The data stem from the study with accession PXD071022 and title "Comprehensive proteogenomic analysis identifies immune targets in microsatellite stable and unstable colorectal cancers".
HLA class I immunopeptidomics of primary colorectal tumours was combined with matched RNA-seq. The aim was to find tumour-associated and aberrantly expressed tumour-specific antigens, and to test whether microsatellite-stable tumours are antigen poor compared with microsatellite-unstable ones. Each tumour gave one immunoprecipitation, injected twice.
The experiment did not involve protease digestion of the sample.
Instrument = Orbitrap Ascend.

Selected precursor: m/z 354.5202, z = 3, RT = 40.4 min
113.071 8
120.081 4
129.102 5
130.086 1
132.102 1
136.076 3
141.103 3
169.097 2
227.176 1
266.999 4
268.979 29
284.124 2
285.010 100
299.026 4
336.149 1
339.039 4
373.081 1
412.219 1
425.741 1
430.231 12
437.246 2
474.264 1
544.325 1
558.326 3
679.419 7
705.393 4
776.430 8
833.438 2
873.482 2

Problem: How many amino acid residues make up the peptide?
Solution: Residue count: 10.

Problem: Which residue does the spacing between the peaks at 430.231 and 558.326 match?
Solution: A difference of 128.095 is observed; it matches lysine (K), residue mass 128.095.

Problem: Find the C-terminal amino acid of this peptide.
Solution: Lysine [K].

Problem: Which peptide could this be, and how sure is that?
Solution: GMPAFKPGEK 0.99

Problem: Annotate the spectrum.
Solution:
| m/z | ion |
|---|---|
| 120.081 | immonium F |
| 129.102 | y1-H2O+ |
| 130.086 | y1-NH3+ |
| 412.219 | y4-H2O+ |
| 430.231 | y4+ |
| 437.246 | y8++ |
| 558.326 | y5+ |
| 705.393 | y6+ |
| 776.430 | y7+ |
| 873.482 | y8+ |

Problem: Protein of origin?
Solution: Anamorsin (CIAPIN1, Q6FI81), residues 292 to 301.

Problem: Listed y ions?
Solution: y4, y5, y6, y7 and y8.